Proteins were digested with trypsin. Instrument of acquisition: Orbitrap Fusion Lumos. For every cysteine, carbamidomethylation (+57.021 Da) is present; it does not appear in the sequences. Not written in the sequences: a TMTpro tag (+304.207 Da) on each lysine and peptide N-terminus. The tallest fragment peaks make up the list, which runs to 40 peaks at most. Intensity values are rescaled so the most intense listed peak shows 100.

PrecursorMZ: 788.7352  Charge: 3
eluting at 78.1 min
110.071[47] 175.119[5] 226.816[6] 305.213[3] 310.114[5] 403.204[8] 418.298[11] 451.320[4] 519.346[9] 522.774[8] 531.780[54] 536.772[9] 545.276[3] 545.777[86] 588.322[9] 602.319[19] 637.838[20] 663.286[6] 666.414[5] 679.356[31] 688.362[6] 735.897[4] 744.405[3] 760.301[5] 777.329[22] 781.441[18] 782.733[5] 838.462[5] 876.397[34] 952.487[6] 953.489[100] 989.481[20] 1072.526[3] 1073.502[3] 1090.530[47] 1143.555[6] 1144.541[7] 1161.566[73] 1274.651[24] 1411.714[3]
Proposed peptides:
#1 LTFDGDHLATIVNMENNR (confidence 99%)
Modified residues: only the fixed ones; Precursor error: -1.1 ppm; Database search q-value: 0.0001; Measured neutral mass: 2363.184 Da
Labelled peaks:
- 175.119: y1 +R
- 403.204: y3 +NN
- 663.286: y5 +ME
- 777.329: y6 +N
- 876.397: y7 +V
- 989.481: y8 +I
- 1161.566: y10 +AT
- 1411.714: y12 +HL
- 418.298: b1 +L
- 519.346: b2 +T
- 666.414: b3 +F
- 781.441: b4 +D
- 838.462: b5 +G
- 953.489: b6 +D
- 545.777: b7^2 +H
- 602.319: b8^2 +L
- 637.838: b9^2 +A
- 688.362: b10^2 +T
- 760.301: y6-NH3
- 1073.502: y9-NH3
- 1143.555: y10-H2O
- 1144.541: y10-NH3
- 536.772: b7-H2O^2
- 679.356: b10-H2O^2
- 735.897: b11-H2O^2
- 782.733: precursor-H2O^3
- 310.114: GDH internal
- 110.071: Imm-H
- 305.213: cleaved tag